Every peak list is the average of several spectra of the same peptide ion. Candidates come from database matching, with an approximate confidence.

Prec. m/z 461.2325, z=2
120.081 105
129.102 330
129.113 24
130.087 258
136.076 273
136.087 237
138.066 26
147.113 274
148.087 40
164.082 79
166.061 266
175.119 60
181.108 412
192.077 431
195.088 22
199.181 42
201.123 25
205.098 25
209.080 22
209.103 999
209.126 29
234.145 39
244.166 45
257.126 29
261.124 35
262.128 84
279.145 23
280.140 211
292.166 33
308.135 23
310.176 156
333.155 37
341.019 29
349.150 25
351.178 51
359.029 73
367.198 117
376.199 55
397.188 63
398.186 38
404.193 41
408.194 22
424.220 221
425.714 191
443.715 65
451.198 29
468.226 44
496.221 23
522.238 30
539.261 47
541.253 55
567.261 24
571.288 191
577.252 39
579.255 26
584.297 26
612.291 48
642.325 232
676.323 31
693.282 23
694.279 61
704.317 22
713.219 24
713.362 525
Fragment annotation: 120.08 is F immonium, 129.10 is y1-H2O, 130.09 is y1-NH3, 136.08 is Y immonium, 147.11 is y1, 181.11 is a2, 205.10 is FG internal, 209.10 is b2, 262.13 is b3-H2O, 280.14 is b3, 292.17 is y2-H2O, 310.18 is y2, 333.16 is AFGG internal, 351.18 is b4, 367.20 is y3, 424.22 is y4, 425.71 is y8 2+, 571.29 is y5, 584.30 is a7, 612.29 is b7, 642.33 is y6, 713.36 is y7
Top hit: AHAAFGGYK
Assignment confidence: 99%
Also possible: nothing close
Modified residues: none; Molecular formula: C43H60N12O11; Calculated monoisotopic mass: 920.4505 Da; Bonds covered: 8 of 8; Organism: Escherichia coli; Order taken from the database: none

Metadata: The sample comes from Escherichia coli. The spectra were recorded with HCD fragmentation.